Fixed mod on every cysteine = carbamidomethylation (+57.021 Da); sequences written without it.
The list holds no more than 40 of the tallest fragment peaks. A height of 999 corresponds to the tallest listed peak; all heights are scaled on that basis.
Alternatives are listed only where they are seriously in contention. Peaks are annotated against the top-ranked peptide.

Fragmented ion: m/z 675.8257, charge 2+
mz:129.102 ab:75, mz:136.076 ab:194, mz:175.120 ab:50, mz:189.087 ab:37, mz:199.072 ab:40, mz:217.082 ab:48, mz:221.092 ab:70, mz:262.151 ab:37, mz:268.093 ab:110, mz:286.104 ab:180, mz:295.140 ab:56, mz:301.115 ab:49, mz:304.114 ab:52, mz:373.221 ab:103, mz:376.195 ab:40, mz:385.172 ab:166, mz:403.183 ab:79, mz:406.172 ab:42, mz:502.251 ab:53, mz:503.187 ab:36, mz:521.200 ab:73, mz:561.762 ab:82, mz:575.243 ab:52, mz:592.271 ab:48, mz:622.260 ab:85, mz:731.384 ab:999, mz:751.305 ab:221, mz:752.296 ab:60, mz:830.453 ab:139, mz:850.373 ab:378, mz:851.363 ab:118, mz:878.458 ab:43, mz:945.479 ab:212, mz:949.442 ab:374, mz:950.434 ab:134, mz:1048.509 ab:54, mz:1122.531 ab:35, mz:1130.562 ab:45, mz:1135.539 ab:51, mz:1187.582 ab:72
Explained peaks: 175.120: y1; 373.221: y3; 731.384: y6; 830.453: y7; 945.479: y8; 1130.562: y10; 1187.582: y11; 221.092: b2; 406.172: b4; 521.200: b5; 503.187: b5-H2O; 301.115: GQD internal; 136.076: imm Y
Best match: YGGQDVPNFPTR (very strong, 99%)
Monoisotopic mass: 1349.6364 Da
Explained intensity: 43%
Backbone bonds with an ion: 7 of 11
Residues whose order the peaks leave open: G3-Q4, P7-F9, P10-T11
Likely co-fragmented peptide: DTSVVVEMDNSR, 2+, precursor 676.31. Ions: 217.082: b2; 262.151: y2; 304.114: b3; 376.195: y3; 403.183: b4; 502.251: b5; 622.260: y5; 751.305: y6; 850.373: y7; 949.442: y8; 1048.509: y9; 1135.539: y10

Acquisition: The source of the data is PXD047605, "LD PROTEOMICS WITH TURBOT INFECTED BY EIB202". Sampled organism(s): Scophthalmus maximus. Enzyme: trypsin. For these measurements the instrument was Q Exactive HF and fragmentation was done by HCD.